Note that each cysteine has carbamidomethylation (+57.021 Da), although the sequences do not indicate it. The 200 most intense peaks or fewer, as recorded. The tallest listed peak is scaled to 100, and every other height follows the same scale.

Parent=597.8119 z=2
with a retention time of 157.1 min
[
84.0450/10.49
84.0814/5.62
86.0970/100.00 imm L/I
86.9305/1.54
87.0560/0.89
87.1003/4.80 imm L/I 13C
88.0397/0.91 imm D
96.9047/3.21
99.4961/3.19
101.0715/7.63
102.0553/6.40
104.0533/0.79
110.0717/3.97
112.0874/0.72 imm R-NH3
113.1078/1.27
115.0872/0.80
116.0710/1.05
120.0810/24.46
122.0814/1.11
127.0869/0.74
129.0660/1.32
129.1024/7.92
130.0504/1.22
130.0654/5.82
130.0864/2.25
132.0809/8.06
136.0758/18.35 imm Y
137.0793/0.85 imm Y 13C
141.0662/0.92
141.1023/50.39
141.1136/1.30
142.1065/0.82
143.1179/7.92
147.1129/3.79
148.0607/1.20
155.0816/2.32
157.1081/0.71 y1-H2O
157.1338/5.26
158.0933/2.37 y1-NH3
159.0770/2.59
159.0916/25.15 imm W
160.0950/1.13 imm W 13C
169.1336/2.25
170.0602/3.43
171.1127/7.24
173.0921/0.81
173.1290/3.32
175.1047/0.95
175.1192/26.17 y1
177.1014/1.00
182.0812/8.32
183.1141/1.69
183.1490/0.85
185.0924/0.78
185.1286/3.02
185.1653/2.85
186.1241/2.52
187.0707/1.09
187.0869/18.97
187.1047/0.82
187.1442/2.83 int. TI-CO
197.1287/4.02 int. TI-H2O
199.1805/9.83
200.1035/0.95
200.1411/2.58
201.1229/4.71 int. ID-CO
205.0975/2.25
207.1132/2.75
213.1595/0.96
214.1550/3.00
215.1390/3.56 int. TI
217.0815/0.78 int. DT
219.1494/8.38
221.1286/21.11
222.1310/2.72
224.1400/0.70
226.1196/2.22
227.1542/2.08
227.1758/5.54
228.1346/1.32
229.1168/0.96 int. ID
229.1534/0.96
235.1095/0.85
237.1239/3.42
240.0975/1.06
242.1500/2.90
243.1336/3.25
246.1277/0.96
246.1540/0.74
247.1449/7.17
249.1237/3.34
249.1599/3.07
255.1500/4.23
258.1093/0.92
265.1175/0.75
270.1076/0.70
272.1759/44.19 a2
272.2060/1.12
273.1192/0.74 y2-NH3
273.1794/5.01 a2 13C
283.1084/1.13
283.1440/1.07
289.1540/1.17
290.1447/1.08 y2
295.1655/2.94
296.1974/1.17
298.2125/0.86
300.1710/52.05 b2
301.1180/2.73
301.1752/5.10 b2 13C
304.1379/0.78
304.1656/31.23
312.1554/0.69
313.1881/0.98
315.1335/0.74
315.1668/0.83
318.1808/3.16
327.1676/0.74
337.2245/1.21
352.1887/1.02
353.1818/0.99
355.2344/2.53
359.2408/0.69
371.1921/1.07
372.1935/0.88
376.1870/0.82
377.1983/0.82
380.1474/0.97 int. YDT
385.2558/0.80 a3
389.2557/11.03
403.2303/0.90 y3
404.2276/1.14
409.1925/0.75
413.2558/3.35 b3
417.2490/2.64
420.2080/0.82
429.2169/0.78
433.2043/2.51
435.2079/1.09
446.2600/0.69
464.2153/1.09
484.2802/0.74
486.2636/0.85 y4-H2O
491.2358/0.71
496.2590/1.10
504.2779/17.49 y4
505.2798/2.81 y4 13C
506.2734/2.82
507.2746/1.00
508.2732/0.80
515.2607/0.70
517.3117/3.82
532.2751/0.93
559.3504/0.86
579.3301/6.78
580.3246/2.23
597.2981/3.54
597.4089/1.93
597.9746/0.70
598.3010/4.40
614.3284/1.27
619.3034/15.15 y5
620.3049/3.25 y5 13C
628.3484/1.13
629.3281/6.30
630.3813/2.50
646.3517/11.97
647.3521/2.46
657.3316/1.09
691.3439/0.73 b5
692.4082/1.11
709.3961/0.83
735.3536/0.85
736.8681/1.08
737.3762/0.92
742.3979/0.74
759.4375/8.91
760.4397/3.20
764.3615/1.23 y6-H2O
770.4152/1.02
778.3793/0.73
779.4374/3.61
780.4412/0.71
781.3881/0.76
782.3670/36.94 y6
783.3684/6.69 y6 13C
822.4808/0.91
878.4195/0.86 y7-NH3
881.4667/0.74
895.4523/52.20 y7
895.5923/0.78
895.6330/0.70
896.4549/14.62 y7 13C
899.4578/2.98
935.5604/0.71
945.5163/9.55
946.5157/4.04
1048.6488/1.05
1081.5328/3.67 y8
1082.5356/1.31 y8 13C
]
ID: LWLYDTIDR
Confidence: almost certain, 99%
Modified residues: none; Precursor mass error: +1.0 ppm; Share of listed intensity explained: 47%

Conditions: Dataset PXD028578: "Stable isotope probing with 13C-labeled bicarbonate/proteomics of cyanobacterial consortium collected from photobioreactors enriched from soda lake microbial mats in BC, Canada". Sample species: Phormidium sp. OSCR. Recorded for this sample: material: cell pellet; treatment: 13C-bicarbonate (2% 13C); setting: stirred photobioreactor, 16:8 h light:dark. Proteins were digested with trypsin. The fragmentation method was HCD, and the measurements were made on Q Exactive.